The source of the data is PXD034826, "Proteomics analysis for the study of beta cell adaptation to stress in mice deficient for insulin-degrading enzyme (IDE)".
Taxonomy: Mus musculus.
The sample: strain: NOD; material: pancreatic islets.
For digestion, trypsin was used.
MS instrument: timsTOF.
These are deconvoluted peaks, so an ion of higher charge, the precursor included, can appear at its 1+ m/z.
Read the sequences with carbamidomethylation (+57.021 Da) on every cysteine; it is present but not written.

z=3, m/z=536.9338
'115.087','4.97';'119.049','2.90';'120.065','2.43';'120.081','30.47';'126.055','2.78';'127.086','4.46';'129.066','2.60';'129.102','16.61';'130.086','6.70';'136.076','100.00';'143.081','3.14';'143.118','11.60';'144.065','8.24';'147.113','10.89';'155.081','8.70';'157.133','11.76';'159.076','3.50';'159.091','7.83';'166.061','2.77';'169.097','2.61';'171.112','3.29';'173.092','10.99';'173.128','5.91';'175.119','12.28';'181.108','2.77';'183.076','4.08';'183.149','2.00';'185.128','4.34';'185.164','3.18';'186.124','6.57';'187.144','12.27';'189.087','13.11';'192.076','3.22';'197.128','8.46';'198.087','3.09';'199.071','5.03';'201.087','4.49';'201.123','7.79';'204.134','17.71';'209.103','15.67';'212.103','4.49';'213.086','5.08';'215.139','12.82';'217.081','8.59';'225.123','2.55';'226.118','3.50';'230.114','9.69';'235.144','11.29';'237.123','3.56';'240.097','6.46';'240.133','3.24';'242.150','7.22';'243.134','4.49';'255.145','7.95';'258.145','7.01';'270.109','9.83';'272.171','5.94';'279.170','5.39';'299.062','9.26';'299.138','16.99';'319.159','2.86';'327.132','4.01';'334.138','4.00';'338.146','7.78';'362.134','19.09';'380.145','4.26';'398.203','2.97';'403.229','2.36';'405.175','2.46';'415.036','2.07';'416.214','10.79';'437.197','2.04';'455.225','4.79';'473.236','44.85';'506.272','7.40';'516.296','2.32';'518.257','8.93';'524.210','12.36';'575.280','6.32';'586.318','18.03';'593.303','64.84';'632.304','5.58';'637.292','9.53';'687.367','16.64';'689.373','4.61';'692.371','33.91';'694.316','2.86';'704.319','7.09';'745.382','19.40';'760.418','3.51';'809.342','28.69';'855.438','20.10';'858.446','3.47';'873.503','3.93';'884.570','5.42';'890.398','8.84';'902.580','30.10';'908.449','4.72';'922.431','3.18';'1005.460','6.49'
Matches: {"AHEGEIGDLTLGPDGK": "99%"}
Theoretical neutral mass: 1607.7791 Da
Matched intensity: 27%
Backbone bonds with an ion: 14 of 15
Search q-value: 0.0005
Observed mass: 1607.780 Da
Fragment ions: 129.102 = y1-H2O, 130.086 = y1-NH3, 147.113 = y1, 181.108 = a2, 186.124 = y2-H2O, 198.087 = b4²⁺, 204.134 = y2, 209.103 = b2, 237.123 = y5²⁺, 270.109 = internal GPD, 319.159 = y3, 327.132 = internal GPDG, 338.146 = b3, 398.203 = y4-H2O, 405.175 = b8²⁺, 416.214 = y4, 455.225 = y5-H2O, 473.236 = y5, 524.210 = b5, 586.318 = y6, 637.292 = b6, 687.367 = y7, 694.316 = b7, 809.342 = b8, 922.431 = b9, 1005.460 = b10-H2O